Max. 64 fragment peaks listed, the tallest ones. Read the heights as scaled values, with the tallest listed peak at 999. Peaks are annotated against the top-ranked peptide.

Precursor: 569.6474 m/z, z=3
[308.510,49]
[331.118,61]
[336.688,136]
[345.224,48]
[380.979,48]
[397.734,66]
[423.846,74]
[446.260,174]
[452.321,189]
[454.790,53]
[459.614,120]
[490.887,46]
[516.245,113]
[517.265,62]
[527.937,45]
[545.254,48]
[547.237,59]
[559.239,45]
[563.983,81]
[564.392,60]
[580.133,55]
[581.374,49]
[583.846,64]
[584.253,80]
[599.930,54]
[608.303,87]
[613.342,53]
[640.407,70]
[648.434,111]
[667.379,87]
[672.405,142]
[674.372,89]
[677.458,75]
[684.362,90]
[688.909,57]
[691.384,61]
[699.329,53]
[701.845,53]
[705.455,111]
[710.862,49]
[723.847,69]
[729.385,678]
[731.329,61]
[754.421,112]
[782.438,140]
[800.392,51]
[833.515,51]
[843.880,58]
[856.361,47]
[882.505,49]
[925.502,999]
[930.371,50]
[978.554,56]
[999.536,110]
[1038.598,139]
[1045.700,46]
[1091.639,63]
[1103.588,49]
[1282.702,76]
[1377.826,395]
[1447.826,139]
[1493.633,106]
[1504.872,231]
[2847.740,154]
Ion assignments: y3 = 345.224, y6(2+) = 336.688, y7 = 729.385, y9 = 925.502, y10 = 1038.598, y11(2+) = 583.846, y13(2+) = 688.909, y15 = 1504.872, b8 = 782.438, b10 = 978.554, precursor-NH3(3+) = 563.983, int(PIKI) = 452.321
Proposed peptides: {"DSGAPIKIPVGPETLGR": "99%"}
PTMs: none | Elemental formula: C75H127N21O24 | Precursor mass error: -9.3 ppm | Bonds covered: 8 of 16 | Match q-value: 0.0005 | Organism: Homo sapiens | Residues whose order the peaks leave open: D1-S2, G3-A4, P5-I6, P9-V10, P12-T14, L15-R17

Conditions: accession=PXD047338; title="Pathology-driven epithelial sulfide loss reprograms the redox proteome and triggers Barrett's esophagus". Material from Homo sapiens was analysed. Experimental condition: material: esophageal biopsy. Proteolysis: trypsin. Instrument for these spectra: timsTOF Pro 2.